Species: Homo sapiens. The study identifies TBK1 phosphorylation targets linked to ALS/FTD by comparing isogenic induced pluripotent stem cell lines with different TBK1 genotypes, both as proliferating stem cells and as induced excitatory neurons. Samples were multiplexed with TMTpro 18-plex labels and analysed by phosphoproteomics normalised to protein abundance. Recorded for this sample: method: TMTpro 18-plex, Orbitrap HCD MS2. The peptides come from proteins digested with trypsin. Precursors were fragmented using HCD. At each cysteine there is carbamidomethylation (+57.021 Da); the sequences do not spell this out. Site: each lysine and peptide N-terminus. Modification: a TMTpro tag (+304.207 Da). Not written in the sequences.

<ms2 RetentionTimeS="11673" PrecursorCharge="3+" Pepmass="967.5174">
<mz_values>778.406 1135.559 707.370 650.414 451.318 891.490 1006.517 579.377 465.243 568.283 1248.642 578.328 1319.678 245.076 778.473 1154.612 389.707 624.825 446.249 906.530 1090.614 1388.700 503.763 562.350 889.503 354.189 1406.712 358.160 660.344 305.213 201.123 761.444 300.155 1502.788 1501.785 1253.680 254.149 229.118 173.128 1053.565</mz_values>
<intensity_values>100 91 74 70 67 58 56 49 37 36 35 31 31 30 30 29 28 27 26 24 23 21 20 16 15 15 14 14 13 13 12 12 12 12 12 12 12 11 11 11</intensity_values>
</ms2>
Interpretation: CIEALDELASLQVTM[Oxidation]QQAQK (confidence 0.99)
Precursor error: +0.8 ppm | Share of listed intensity explained: 85% | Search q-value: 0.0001 | Order taken from the database: L11-Q12
What each peak is:
mz,ion
173.128,int(SL-CO)
201.123,int(SL)
229.118,int(LD)
245.076,int(DE)
300.155,int(ALD)
305.213,tag ion
358.160,int(LDE)
451.318,y1
465.243,b1
562.350,y2-NH3
578.328,b2
579.377,y2
650.414,y3
707.370,b3
761.444,y4-NH3
778.406,b4
778.473,y4
889.503,y5-NH3
891.490,b5
906.530,y5
1006.517,b6
1053.565,y6
1090.614,y7-CH4SO
1135.559,b7
1154.612,y7
1248.642,b8
1253.680,y8
1319.678,b9
1388.700,b10-H2O
1406.712,b10
1501.785,b11-H2O
1502.788,b11-H2O M+1